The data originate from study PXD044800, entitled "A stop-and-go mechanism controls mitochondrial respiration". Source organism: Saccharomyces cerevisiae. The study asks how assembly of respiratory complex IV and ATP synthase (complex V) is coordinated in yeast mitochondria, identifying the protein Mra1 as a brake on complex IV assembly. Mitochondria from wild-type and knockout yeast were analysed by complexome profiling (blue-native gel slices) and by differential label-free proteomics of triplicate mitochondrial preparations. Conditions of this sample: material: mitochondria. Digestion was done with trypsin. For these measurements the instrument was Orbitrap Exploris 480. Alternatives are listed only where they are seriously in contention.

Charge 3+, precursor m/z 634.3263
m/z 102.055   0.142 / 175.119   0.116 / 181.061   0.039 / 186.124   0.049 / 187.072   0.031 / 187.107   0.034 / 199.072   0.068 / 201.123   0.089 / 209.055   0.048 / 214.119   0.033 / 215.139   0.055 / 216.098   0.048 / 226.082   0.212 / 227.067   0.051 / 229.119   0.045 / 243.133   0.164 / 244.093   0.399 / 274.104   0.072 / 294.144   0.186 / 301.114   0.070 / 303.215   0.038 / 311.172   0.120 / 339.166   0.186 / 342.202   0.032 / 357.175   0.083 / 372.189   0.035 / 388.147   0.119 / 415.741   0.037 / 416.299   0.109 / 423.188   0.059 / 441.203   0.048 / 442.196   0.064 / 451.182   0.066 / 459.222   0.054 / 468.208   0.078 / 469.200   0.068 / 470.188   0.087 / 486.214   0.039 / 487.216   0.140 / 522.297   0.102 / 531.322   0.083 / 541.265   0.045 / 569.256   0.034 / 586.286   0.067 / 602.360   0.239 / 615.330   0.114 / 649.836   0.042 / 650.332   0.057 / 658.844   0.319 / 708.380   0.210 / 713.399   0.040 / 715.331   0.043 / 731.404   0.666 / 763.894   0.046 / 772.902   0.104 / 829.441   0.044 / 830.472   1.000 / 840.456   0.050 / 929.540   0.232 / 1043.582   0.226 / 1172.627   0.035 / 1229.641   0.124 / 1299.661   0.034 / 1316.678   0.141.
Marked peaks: 175.119 = y1 +R, 303.215 = y2 +K, 416.299 = y3 +L, 531.322 = y4 +D, 602.360 = y5 +A, 731.404 = y6 +E, 830.472 = y7 +V, 415.741 = y7^2, 929.540 = y8 +V, 1043.582 = y9 +N, 522.297 = y9^2, 1172.627 = y10 +E, 1229.641 = y11 +G, 615.330 = y11^2, 1316.678 = y12 +S, 658.844 = y12^2, 708.380 = y13^2 +V, 772.902 = y14^2 +E, 829.441 = y15^2 +L, 244.093 = b2 +EN, 357.175 = b3 +L, 486.214 = b4 +E, 713.399 = y6-H2O, 1299.661 = y12-NH3, 649.836 = y12-H2O^2, 650.332 = y12-NH3^2, 763.894 = y14-H2O^2, 226.082 = b2-H2O, 227.067 = b2-NH3, 339.166 = b3-H2O, 468.208 = b4-H2O, 469.200 = b4-NH3, 102.055 = a1, 216.098 = a2, 186.124 = NV-CO internal, 187.072 = GE internal, 187.107 = VS internal, 201.123 = EV-CO internal, 214.119 = NV internal, 215.139 = LE-CO internal, 229.119 = EV internal, 243.133 = LE internal, 274.104 = SGE internal, 301.114 = GEN internal, 342.202 = LEV internal, 388.147 = SGEN internal
Call: ENLEVSGENVVEADLKR
Estimated probability: 0.99
Close rivals: nothing close
PTMs: none
Elemental formula: C79H133N23O31
Calculated mass: 1899.9538 Da
Intensity explained: 83%
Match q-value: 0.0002
Taxon: Saccharomyces cerevisiae
Precursor neutral mass: 1899.957 Da
Stretches of unproven order: E1-N2